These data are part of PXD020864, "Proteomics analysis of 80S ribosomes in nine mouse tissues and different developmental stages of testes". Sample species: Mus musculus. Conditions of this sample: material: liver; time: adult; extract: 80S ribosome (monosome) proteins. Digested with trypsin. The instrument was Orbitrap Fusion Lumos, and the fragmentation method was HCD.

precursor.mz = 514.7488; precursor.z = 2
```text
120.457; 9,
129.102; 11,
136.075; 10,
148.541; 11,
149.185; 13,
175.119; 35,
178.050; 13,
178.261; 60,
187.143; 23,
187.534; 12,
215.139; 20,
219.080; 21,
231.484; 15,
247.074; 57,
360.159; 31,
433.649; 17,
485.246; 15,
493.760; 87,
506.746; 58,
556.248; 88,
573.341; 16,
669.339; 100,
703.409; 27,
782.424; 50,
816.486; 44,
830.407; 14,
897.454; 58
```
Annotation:
y1 +R 175.119
y5 669.339
y6 +I 782.424
y7 +D 897.454
b2 +MD 247.074
b3 +I 360.159
a2 219.080
imm. Y 136.075
Peptide: MDILSYMR (0.99)
PTMs: none
Elemental formula: C44H73N11O13S2
Explained intensity: 40%
Bond coverage: 4 of 7
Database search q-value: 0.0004
Organism: Mus musculus
Observed mass: 1027.483 Da